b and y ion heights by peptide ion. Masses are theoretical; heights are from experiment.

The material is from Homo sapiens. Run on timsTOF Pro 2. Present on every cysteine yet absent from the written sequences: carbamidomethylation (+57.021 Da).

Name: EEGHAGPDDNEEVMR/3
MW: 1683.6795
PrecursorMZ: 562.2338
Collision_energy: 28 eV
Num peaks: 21
306.159 23 y2
389.182 27 y6 2+
397.159 54 b8 2+
405.228 100 y3
454.673 34 b9 2+
511.694 38 b10 2+
524.210 26 b5
534.270 77 y4
576.215 38 b11 2+
581.231 7 b6
640.737 32 b12 2+
663.313 42 y5
678.284 15 b7
713.804 16 y13 2+
777.356 40 y6
793.311 26 b8
892.383 52 y7
908.338 38 b9
1007.410 7 y8
1022.381 24 b10
1151.424 26 b11

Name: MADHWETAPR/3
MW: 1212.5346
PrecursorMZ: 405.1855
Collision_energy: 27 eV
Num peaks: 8
343.209 50 y3
444.257 66 y4
448.722 100 y7 2+
506.236 33 y8 2+
541.754 36 y9 2+
573.299 59 y5
759.378 77 y6
896.437 41 y7

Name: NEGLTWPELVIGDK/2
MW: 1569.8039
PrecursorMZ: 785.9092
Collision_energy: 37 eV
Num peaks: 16
244.093 100 b2
262.140 15 y2
301.114 74 b3
319.161 46 y3
414.198 68 b4
432.245 41 y4
515.246 82 b5
531.314 26 y5
644.398 14 y6
701.325 28 b6
773.440 12 y7
870.493 67 y8
1056.572 47 y9
1157.620 22 y10
1270.704 30 y11
1327.726 6 y12

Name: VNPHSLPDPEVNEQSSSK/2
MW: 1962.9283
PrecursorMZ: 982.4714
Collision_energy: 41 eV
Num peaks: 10
408.209 33 y4
448.230 62 b4
535.262 100 b5
536.267 88 y5
648.346 39 b6
665.310 38 y6
779.353 18 y7
860.426 38 b8
878.421 88 y8
1104.517 35 y10

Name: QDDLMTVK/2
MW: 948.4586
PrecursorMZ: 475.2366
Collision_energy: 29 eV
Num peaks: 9
246.181 38 y2
347.229 100 y3
359.120 31 b3
472.204 17 b4
478.269 51 y4
591.353 37 y5
706.380 42 y6
803.360 15 b7
821.407 27 y7

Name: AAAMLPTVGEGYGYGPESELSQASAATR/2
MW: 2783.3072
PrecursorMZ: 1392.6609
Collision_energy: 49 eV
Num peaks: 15
276.167 15 y2
345.159 53 b4
347.204 68 y3
418.241 91 y4
458.243 54 b5
505.273 51 y5
555.296 71 b6
576.310 44 y6
656.344 35 b7
704.369 35 y7
755.412 100 b8
791.401 62 y8
812.433 34 b9
941.476 43 b10
1403.676 16 y14

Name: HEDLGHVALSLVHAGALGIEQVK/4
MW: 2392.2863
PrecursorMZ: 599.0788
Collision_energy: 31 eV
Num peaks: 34
246.181 42 y2
267.109 34 b2
345.154 100 b6 2+
374.240 35 y3
382.136 34 b3
394.688 95 b7 2+
430.206 74 b8 2+
486.749 40 b9 2+
495.220 14 b4
503.282 43 y4
530.265 52 b10 2+
552.241 33 b5
561.817 46 y11 2+
586.807 30 b11 2+
611.351 29 y12 2+
636.341 17 b12 2+
667.893 20 y13 2+
673.388 34 y6
689.300 37 b6
704.870 52 b13 2+
711.409 42 y14 2+
740.389 21 b14 2+
767.951 48 y15 2+
786.472 37 y7
788.369 14 b7
803.470 21 y16 2+
804.418 7 b16 2+
857.509 30 y8
860.960 20 b17 2+
889.471 42 b18 2+
914.531 16 y9
921.533 17 y18 2+
985.568 39 y10
1122.627 14 y11

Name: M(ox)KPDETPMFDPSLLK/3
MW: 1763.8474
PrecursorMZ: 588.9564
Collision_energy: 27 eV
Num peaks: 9
524.281 91 y9 2+
557.366 23 y5
617.260 21 b5
672.393 19 y6
718.308 42 b6
745.366 100 y13 2+
819.461 21 y7
950.502 62 y8
1047.554 21 y9

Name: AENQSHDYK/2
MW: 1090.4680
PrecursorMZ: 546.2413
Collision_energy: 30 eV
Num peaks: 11
201.087 48 b2
310.176 41 y2
425.203 28 y3
443.188 29 b4
562.262 47 y4
649.294 100 y5
667.279 32 b6
777.353 27 y6
782.306 57 b7
891.396 27 y7
1020.438 25 y8

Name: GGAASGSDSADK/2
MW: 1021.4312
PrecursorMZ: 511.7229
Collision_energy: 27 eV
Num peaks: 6
420.209 39 y4
535.236 67 y5
622.268 68 y6
679.289 32 y7
766.321 100 y8
837.358 67 y9